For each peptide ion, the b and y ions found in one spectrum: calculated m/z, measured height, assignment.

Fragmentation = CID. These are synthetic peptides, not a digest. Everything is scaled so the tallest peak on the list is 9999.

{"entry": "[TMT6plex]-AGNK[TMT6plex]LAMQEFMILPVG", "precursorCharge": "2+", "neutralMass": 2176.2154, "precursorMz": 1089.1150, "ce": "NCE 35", "data": [[701.3998,400,"b9++"],[774.9341,1000,"b10++"],[840.4543,3300,"b11++"],[896.9963,7797,"b12++"],[953.5384,9999,"b13++"],[1002.0648,200,"b14++"],[1013.6508,300,"b6"],[1051.5990,900,"b15++"],[1792.9854,200,"b12"],[1906.0695,200,"b13"]]}

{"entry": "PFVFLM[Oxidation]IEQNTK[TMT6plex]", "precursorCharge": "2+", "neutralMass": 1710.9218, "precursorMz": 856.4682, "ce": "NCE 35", "data": [[245.1284,900,"b2"],[344.1969,3601,"b3"],[376.2757,9999,"y1"],[477.3234,4099,"y2"],[481.2794,200,"y6++"],[491.2653,3200,"b4"],[554.7971,600,"y7++"],[591.3663,6098,"y3"],[604.3494,4299,"b5"],[611.3392,900,"y8++"],[684.8734,2600,"y9++"],[719.4249,8500,"y4"],[734.4076,1800,"y10++"],[751.3848,6000,"b6"],[807.9418,700,"y11++"],[864.4688,2099,"b7"],[961.5516,9999,"y6"],[993.5114,3999,"b8"],[1108.5870,9599,"y7"],[1121.5699,2700,"b9"],[1221.6710,3899,"y8"],[1235.6129,1700,"b10"],[1336.6606,1999,"b11"],[1368.7395,5297,"y9"],[1467.8079,500,"y10"]]}

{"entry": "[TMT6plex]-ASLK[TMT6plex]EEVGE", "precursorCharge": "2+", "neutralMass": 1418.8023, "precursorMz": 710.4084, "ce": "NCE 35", "data": [[301.2073,500,"b1"],[388.2393,300,"b2"],[429.7943,600,"b4++"],[494.3156,2700,"b5++"],[501.3234,300,"b3"],[558.8369,9999,"b6++"],[560.3084,1400,"y8++"],[608.3711,5698,"b7++"],[636.8818,3401,"b8++"],[858.5813,200,"b4"],[919.4934,600,"y6"],[987.6239,200,"b5"],[1032.5775,300,"y7"],[1116.6665,200,"b6"],[1119.6095,1000,"y8"]]}

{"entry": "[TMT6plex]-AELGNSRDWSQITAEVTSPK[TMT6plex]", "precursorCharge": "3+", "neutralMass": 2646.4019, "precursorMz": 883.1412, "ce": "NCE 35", "data": [[301.2073,364,"b1"],[331.2077,182,"y4++"],[376.2757,2910,"y1"],[430.2499,1455,"b2"],[473.3285,7997,"y2"],[479.2694,545,"b7++"],[531.3057,182,"y8++"],[536.7828,2727,"b8++"],[543.3340,909,"b3"],[560.3605,2181,"y3"],[587.8477,364,"y9++"],[600.3555,545,"b4"],[629.8225,545,"b9++"],[651.8770,545,"y10++"],[661.4082,4545,"y4"],[673.3386,909,"b10++"],[695.3930,909,"y11++"],[714.3984,1455,"b5"],[737.3678,3635,"b11++"],[760.4766,3454,"y5"],[788.4326,727,"y12++"],[793.9099,3091,"b12++"],[801.4304,1273,"b6"],[844.4337,4545,"b13++"],[845.9461,2181,"y13++"],[889.5192,545,"y6"],[923.9966,364,"y14++"],[944.4736,9999,"b15++"],[957.5315,182,"b7"],[960.5563,2727,"y7"],[967.5127,545,"y15++"],[994.0078,6547,"b16++"],[1024.5342,727,"y16++"],[1044.5316,3454,"b17++"],[1053.0449,727,"y17++"],[1061.6040,2181,"y8"],[1072.5585,1455,"b8"],[1088.0476,2181,"b18++"],[1109.5869,2910,"y18++"],[1136.5740,909,"b19++"],[1174.1082,545,"y19++"],[1174.6881,1455,"y9"],[1258.6378,182,"b9"],[1302.7467,182,"y10"],[1345.6698,182,"b10"],[1389.7787,545,"y11"],[1473.7284,364,"b11"],[1575.8580,545,"y12"]]}

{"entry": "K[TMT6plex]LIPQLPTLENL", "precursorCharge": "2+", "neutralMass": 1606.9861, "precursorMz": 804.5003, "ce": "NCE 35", "data": [[375.1874,200,"y3"],[461.8180,200,"b6++"],[471.3492,900,"b2"],[488.2715,100,"y4"],[510.3444,300,"b7++"],[560.8682,200,"b8++"],[584.4333,9999,"b3"],[589.3192,100,"y5"],[617.4102,1200,"b9++"],[681.9315,3798,"b10++"],[686.3719,5297,"y6"],[738.9530,3798,"b11++"],[809.5446,400,"b5"],[922.6287,6201,"b6"],[1019.6815,100,"b7"],[1024.5674,8900,"y9"],[1120.7291,300,"b8"],[1137.6514,500,"y10"],[1233.8132,700,"b9"],[1362.8558,200,"b10"]]}